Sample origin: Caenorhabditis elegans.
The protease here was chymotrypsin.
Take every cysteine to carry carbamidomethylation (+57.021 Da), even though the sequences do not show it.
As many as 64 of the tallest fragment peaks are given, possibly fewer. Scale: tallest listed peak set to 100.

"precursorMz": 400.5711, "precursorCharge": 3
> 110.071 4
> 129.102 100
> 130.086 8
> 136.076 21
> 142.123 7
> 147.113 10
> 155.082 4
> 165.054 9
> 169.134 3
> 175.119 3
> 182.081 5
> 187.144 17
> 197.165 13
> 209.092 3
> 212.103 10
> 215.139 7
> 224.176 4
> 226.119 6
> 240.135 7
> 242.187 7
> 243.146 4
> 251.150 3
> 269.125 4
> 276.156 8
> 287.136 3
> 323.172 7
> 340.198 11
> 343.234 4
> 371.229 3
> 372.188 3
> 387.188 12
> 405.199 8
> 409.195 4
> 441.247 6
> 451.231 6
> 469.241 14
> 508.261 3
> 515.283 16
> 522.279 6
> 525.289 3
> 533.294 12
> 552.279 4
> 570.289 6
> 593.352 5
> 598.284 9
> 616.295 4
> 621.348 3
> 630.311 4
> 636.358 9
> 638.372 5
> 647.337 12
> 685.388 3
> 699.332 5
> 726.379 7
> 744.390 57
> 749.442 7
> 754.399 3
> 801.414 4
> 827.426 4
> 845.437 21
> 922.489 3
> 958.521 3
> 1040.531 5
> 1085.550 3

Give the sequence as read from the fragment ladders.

For the precursor at m/z 400.5711 in charge state 3+, the neutral mass is 1198.691 Da.

y ladder as read from the C-terminus, with water plus a proton (19.018) as the base:
y1 147.113: +128.095 = K
y2 276.156: +129.043 = E
y3 405.199: +129.043 = E
y4 533.294: +128.095 = K
y5 647.337: +114.043 = N
y6 744.390: +97.053 = P
y7 845.437: +101.047 = T
y8 958.521: +113.084 = L/I
From the final y ion to the whole peptide (MH+): 241.18 = a gap that could be K + L/I

Putting the steps together: [241.18]LTPNKEEK. This is not a full sequence. Any L could be I.

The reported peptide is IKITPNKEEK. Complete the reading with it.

241.18 = IK (calculated 241.179)
The peptide's calculated mass is 1198.692 Da.

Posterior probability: 99%
Interpreted peaks:
m/z 129.102: y1-18
m/z 744.390: y6
m/z 845.437: y7
m/z 515.283: y4-18
m/z 469.241: internal PNKE
m/z 647.337: y5
m/z 533.294: y4
m/z 387.188: y3-18
m/z 340.198: internal PNK
m/z 147.113: y1
m/z 598.284: internal PNKEE
m/z 405.199: y3
m/z 130.086: y1-17
m/z 276.156: y2
m/z 726.379: y6-18
m/z 242.187: b2
m/z 441.247: internal TPNK
m/z 343.234: internal KIT
m/z 224.176: b2-18
m/z 827.426: y7-18
m/z 630.311: y5-17
m/z 169.134: b3-18^2
m/z 958.521: y8
m/z 372.188: internal NKE